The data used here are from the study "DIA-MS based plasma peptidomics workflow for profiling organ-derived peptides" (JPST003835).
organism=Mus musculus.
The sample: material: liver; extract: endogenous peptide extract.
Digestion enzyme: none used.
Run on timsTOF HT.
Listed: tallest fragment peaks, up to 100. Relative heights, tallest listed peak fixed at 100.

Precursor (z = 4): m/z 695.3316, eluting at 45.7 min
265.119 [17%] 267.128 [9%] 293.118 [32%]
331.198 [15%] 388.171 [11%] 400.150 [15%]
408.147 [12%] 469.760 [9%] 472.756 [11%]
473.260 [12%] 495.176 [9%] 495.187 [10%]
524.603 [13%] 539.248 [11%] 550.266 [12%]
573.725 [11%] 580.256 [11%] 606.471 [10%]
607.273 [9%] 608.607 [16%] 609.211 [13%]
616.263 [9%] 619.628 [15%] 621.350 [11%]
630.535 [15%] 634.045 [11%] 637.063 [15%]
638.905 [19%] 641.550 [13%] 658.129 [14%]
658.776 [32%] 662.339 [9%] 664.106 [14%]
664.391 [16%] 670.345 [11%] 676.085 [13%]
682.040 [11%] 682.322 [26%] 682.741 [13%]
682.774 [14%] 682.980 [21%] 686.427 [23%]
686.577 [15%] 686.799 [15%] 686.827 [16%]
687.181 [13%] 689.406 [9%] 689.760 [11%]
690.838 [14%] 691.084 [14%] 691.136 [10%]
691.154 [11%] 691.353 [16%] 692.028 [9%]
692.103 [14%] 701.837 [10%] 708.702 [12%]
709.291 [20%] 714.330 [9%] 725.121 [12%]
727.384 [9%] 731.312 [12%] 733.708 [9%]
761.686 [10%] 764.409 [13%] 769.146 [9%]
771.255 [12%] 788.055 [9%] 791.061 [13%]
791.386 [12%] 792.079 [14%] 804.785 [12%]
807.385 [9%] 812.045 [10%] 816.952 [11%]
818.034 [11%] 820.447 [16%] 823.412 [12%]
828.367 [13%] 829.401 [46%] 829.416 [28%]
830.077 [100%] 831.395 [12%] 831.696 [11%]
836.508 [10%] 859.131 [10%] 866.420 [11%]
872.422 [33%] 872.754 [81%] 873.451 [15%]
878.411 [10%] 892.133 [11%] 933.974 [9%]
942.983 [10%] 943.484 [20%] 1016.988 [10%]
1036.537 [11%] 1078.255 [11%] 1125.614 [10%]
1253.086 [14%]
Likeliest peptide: YEDSNVWHDLSDFLIFNKSHPSK
Certainty: 0.90
Modified residues: none
Molecular formula: C127H180N32O39
Theoretical neutral mass: 2777.3085 Da
Precursor mass error: -4.0 ppm
Protein match: Peroxisomal membrane protein 4 (Pxmp4, Q9JJW0)
Position in protein: 190-212
Observed mass: 2777.297 Da
Order not shown by the fragments: V6-W7, H8-D9, L10-D12, F13-I15, F16-H20, P21-K23
Annotation: 265.119 (a2), 293.118 (b2), 331.198 (y3), 408.147 (b3), 472.756 (y8++), 473.260 (y8++ 13C), 495.176 (b4), 573.725 (b9++), 609.211 (b5), 690.838 (p-H2O++++), 691.084 (p-NH3++++), 731.312 (b12++), 791.061 (y20+++), 816.952 (y14++), 829.401 (y21+++), 872.422 (y22+++), 872.754 (y22+++ 13C), 933.974 (y16-H2O++), 942.983 (y16++), 943.484 (y16++ 13C)